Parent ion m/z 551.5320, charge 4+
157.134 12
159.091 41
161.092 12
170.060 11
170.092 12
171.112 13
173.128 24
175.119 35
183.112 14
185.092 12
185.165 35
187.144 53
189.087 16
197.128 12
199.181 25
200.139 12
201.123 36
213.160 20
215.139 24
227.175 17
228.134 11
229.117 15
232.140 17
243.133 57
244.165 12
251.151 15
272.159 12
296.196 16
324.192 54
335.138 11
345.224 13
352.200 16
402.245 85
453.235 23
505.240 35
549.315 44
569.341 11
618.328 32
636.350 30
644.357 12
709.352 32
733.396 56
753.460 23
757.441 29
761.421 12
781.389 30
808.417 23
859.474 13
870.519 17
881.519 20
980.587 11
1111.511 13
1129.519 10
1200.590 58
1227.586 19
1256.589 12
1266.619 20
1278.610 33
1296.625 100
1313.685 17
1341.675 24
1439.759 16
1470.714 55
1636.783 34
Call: no reliable match
Neutral mass: 2202.099 Da

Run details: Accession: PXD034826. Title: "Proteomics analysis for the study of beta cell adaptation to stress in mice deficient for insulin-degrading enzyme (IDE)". The sample analysed here came from Mus musculus. Enzyme used for proteolysis: trypsin. The mass spectrometer was timsTOF. Processing: isotope clusters collapsed and converted to charge 1; other peaks left as measured.